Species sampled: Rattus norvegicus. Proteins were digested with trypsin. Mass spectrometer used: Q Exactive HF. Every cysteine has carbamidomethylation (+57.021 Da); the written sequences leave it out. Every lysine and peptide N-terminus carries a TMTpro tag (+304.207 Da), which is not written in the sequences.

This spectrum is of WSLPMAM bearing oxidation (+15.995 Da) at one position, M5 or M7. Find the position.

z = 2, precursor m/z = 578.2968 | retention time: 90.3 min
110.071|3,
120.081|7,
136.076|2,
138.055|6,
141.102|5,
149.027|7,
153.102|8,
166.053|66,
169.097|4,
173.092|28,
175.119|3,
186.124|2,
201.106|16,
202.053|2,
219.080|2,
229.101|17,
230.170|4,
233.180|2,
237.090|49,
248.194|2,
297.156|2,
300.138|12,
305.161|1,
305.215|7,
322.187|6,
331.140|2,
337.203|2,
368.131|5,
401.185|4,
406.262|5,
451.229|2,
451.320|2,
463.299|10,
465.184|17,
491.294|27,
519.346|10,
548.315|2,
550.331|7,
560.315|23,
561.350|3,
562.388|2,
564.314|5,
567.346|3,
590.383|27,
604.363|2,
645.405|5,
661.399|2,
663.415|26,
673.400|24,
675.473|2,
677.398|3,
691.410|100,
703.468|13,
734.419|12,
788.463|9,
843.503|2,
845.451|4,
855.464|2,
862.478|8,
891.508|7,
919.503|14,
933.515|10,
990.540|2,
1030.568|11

Checked against y1 at 166.053, y2 at 237.090 and b5 at 919.503: M7 fits, no fit for M5. The modification is located at M7, i.e. WSLPMAM(+15.99).

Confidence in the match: 98%
Ions assigned: y1 at 166.053; y2-CH4SO at 173.092; internal PM-CO at 201.106; y2-H2O at 219.080; internal PM at 229.101; y2 at 237.090; internal PMA at 300.138; tag ion at 305.215; y3 at 368.131; y4-CH4SO at 401.185; a1 at 463.299; y4 at 465.184; b1 at 491.294; a2 at 550.331; b2-H2O at 560.315; a3 at 663.415; b3-H2O at 673.400; b3 at 691.410; b4 at 788.463; a5 at 891.508; b5 at 919.503; b6 at 990.540